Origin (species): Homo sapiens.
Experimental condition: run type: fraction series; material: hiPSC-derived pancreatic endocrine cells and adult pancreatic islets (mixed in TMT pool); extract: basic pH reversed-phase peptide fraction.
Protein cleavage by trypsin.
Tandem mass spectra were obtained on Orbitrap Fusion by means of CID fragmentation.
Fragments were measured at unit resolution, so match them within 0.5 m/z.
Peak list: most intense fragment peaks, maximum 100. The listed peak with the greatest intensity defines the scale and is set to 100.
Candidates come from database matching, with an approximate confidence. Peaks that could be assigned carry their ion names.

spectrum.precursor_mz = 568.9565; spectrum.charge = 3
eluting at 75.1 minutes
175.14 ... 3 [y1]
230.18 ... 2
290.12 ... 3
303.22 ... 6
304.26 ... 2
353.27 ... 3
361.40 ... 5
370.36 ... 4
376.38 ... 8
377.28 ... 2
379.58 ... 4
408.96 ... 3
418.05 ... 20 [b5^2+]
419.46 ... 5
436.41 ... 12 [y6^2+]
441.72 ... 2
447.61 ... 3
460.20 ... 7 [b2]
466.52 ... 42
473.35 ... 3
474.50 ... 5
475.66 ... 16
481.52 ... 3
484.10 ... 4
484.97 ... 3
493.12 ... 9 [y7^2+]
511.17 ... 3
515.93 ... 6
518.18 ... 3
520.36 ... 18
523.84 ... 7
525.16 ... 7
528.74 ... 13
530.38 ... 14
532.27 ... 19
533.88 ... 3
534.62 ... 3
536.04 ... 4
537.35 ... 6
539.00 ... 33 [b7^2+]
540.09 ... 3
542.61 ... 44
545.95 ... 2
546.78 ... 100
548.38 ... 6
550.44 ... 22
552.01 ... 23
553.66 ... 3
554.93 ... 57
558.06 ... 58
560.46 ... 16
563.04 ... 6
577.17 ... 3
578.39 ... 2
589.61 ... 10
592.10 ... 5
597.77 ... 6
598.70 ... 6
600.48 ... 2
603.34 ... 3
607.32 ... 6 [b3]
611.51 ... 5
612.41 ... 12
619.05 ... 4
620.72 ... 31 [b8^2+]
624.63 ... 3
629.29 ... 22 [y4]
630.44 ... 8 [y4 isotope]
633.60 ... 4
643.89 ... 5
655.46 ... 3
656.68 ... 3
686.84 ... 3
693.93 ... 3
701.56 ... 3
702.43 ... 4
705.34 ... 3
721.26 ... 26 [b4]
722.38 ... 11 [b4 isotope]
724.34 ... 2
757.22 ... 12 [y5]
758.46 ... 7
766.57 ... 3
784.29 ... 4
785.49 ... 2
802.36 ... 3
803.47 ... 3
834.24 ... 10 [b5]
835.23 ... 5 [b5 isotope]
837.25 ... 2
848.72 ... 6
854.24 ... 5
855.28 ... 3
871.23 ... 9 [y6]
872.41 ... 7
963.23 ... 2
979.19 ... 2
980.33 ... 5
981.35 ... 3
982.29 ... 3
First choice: (tmt)-TEFNLNQYYQR (near certain, 99%)
Modified residues: a TMT 6/10/11-plex tag on the N-terminus | Molecular formula: C74[13C]4H114N19[15N]O23 | Theoretical neutral mass: 1703.8470 Da | Cleavages seen: 8 of 10 | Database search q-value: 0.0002 | From protein: Collagen alpha-1(XII) chain (COL12A1, Q99715)